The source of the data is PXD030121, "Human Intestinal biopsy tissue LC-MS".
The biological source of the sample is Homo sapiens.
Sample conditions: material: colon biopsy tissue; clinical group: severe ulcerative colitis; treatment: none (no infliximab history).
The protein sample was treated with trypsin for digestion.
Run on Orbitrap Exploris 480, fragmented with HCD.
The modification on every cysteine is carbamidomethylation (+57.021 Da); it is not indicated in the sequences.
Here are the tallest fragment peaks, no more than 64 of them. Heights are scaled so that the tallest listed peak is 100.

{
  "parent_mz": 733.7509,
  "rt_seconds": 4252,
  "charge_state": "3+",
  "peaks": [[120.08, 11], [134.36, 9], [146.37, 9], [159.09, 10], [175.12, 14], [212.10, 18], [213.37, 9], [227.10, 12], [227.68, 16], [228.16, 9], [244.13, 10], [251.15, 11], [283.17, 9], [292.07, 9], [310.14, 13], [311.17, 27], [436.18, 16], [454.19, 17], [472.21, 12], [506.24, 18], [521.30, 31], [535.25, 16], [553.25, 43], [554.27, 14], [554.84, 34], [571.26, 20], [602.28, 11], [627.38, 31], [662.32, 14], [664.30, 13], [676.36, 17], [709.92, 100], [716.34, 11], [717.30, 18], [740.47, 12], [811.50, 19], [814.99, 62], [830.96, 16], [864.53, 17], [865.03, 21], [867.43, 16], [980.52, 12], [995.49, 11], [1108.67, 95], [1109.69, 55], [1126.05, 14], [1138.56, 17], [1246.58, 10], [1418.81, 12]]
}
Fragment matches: y6 = 627.38, y7 +L = 740.47, y8 +A = 811.50, y11 +PSI = 1108.67, y11++ = 554.84, y14 +PNV = 1418.81, y14++ = 709.92, y16++ +PL = 814.99, y17++ +V = 864.53, b5 = 472.21, b6 +V = 571.26, b5-H2O = 454.19, b6-H2O = 553.25, PN internal = 212.10, PE internal = 227.10, PNV internal = 311.17, PLPNV internal = 521.30, y17++ isotope = 865.03
Proposed sequence: SGPETVPLPNVPSIALPSKPAK
Probability correct: 0.90
Formula: C100H167N25O30 | Calculated mass: 2198.2311 Da | Precursor error: -0.1 ppm | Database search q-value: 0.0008 | Neutral mass: 2198.231 Da | Cleavage: one end was not made by the enzyme